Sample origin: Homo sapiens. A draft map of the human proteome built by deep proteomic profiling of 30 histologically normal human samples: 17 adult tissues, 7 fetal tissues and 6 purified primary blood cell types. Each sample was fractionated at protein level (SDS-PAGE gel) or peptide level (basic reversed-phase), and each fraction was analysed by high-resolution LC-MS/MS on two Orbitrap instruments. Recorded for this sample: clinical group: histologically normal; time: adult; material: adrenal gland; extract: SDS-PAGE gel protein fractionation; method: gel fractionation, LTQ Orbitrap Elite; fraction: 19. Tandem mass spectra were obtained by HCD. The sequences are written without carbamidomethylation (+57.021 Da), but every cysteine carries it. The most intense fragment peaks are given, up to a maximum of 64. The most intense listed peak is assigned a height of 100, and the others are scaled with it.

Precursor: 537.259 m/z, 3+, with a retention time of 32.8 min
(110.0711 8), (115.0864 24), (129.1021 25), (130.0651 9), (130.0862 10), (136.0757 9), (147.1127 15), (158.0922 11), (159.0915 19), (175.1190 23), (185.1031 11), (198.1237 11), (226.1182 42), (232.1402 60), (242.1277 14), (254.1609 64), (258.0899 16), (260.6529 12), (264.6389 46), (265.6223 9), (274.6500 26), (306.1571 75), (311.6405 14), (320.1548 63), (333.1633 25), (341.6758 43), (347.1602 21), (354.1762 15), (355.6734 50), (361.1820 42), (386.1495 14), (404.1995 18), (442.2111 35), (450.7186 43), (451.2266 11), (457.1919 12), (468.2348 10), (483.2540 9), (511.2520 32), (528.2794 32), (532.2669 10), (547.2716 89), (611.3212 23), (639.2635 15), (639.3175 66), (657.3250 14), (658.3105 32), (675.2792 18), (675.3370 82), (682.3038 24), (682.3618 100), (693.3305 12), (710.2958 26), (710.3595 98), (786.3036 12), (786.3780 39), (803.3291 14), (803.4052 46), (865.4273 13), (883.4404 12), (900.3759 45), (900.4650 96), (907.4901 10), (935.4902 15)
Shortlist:
1) PRPCQAPQQWEGR (0.99)
PTMs: only the fixed ones
Calculated monoisotopic mass: 1608.7579 Da
Intensity explained: 26%
Taxon: Homo sapiens
Measured neutral mass: 1608.755 Da
Order not shown by the fragments: P1-R2, P3-Q5, Q8-W10
Ion assignments:
* 158.09 = y1-NH3
* 159.09 = imm W
* 175.12 = y1
* 232.14 = y2
* 254.16 = b2
* 265.62 = y4-NH3^2
* 311.64 = b5-NH3^2
* 320.15 = b5^2
* 347.16 = b6-NH3^2
* 354.18 = internal-PQQ
* 355.67 = b6^2
* 361.18 = y3
* 386.15 = internal-PCQ
* 404.20 = b7^2
* 442.21 = y7-NH3^2
* 450.72 = y7^2